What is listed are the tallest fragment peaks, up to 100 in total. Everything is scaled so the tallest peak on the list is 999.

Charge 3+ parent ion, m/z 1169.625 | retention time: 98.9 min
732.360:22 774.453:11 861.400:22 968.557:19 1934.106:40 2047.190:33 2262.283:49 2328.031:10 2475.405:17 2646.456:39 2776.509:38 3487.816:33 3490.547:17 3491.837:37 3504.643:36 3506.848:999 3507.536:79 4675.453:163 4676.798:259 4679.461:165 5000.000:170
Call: LDEFNIEGNNVSQLPEGLLSSLIHLNTISLAR
Confidence: low
Observed mass: 3505.853 Da
Interpreted peaks: 774.453 (y7); 1934.106 (y18); 2047.190 (y19 +L); 2262.283 (y21 +SQ); 2475.405 (y23 +NV); 2646.456 (y25 +GN); 732.360 (b6); 861.400 (b7 +E); 3506.848 (precursor)

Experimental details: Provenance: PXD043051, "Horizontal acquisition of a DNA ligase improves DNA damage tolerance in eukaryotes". The sample was obtained from Adineta vaga. The sample: material: whole animal soluble protein extract. Proteolysis: trypsin. The peptides were measured on timsTOF Pro.